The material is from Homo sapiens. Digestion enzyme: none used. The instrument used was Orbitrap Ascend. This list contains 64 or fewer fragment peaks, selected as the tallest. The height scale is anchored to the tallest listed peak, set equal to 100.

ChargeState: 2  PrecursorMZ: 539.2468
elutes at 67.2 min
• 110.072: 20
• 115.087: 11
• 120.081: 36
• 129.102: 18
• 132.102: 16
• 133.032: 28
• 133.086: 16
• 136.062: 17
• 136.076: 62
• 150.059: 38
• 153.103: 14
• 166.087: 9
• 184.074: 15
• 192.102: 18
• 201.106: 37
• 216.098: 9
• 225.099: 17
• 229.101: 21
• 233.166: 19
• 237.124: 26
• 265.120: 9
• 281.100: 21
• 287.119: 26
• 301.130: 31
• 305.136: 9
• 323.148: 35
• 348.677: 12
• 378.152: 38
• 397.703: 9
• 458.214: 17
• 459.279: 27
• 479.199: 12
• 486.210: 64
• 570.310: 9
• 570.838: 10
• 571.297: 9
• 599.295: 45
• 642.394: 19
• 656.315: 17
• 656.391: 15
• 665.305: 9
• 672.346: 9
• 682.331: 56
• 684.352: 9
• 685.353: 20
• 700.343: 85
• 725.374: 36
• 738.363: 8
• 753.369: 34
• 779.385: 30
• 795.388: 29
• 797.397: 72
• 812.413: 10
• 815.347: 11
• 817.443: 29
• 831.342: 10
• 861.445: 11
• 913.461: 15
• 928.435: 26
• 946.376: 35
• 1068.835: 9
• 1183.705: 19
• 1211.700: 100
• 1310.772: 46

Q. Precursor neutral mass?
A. Multiplying (m/z − 1.00728) by 2 gives a neutral mass of 1076.479 Da.

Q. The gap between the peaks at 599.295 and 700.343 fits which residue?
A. For a gap of 101.048, the match is threonine (T), with residue mass 101.048.

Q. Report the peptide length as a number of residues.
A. Residue count: 9.

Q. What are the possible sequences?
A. ANHYITPMM
ID confidence: 99%
Alternatives: none found

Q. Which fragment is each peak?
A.
150.059 → y1
281.100 → y2
378.152 → y3
479.199 → y4
323.148 → b3
486.210 → b4
599.295 → b5
700.343 → b6
797.397 → b7
928.435 → b8
305.136 → b3-H2O
682.331 → b6-H2O
779.385 → b7-H2O
458.214 → a4
571.297 → a5
672.346 → a6
110.072 → Imm-H
136.076 → Imm-Y

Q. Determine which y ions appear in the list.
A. y1, y2, y3 and y4.